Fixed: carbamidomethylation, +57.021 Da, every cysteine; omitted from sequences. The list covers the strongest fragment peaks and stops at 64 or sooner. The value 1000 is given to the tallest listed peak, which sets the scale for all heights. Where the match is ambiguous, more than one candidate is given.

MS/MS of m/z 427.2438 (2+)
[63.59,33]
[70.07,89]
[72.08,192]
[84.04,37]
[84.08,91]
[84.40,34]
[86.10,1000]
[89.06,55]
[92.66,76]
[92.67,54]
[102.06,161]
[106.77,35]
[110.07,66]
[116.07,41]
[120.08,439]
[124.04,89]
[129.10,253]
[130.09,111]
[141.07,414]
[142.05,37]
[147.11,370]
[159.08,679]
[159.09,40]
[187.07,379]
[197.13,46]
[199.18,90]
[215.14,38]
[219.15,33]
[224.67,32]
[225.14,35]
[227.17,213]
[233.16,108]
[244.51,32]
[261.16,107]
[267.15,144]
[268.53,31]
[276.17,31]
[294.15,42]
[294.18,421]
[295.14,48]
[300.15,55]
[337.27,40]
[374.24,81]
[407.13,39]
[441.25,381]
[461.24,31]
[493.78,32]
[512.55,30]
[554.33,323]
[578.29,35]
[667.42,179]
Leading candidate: GEILFFK - 99%
Mods: none
Chemical formula: C43H64N8O10
Calculated monoisotopic mass: 852.4745 Da
Mass error: -1.7 ppm
Explained intensity: 77%
Backbone bonds with an ion: 5 of 6
Protein's organism: Homo sapiens
Order not shown by the fragments: G1-E2
Fragment assignments: {"imm. E-H2O": 84.04, "imm. K-NH3": 84.08, "imm. L/I": 86.10, "imm. E": 102.06, "imm. F": 120.08, "y1-H2O": 129.10, "y1-NH3": 130.09, "y1": 147.11, "a2": 159.08, "b2": 187.07, "internal-IL-CO": 199.18, "internal-IL": 227.17, "internal-LF-CO": 233.16, "internal-LF": 261.16, "internal-FF-CO": 267.15, "y2-H2O": 276.17, "y2": 294.18, "internal-FF": 295.14, "b3": 300.15, "internal-ILF": 374.24, "y3": 441.25, "y4": 554.33, "y5": 667.42}

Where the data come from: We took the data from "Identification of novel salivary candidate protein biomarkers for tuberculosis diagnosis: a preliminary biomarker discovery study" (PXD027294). Sample origin: Homo sapiens. Sample details: material: saliva. Digestion was done with trypsin. Spectra from Q Exactive, fragmentation method HCD.